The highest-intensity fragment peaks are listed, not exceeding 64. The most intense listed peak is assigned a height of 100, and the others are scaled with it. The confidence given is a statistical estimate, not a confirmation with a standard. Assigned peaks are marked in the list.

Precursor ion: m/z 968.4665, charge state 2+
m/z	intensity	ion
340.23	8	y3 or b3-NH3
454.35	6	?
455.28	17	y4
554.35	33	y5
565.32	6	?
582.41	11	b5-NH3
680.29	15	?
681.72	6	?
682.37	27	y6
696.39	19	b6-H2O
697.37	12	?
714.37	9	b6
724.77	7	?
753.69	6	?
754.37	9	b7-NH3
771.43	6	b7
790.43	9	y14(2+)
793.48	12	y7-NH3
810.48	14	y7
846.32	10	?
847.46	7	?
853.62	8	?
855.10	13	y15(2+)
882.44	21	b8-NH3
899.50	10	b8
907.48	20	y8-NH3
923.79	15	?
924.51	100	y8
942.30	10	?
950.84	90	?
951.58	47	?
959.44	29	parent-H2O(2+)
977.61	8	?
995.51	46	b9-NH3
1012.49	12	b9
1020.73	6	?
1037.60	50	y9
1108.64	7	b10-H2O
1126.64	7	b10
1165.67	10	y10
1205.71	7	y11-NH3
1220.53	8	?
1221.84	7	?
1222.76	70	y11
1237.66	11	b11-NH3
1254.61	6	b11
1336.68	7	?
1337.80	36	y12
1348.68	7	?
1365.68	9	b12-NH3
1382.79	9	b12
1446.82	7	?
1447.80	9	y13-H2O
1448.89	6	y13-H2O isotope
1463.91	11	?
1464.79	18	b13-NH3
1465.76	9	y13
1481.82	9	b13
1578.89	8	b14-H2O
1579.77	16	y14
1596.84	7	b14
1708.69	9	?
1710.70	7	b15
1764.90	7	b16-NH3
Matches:
  QVENQDGQINQQVDNAK[Label:13C(6)15N(2)] (99%)
Mods: a heavy SILAC label on K17 | Molecular formula: C71[13C]6H126N24[15N]2O32 | Calculated monoisotopic mass: 1934.9173 Da | Precursor error: +0.6 ppm | Matched intensity: 70% | Backbone bonds with an ion: 14 of 16 | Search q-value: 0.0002 | From protein: Uncharacterized protein (NWMN_2332, A0A0H3KAC7) | Protein positions: 111-127 | Species: Staphylococcus aureus

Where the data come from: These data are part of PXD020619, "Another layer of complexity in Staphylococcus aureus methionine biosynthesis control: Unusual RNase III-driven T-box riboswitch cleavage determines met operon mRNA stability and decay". Sample source (organism): Staphylococcus aureus subsp. aureus str. Newman. Recorded for this sample: strain: Newman; material: cells; medium: chemically defined medium without methionine; treatment: methionine addition after methionine deprivation; dose: 10 mM methionine. Digestion protease: trypsin. Fragment masses are of low resolution, good to about 0.5 m/z.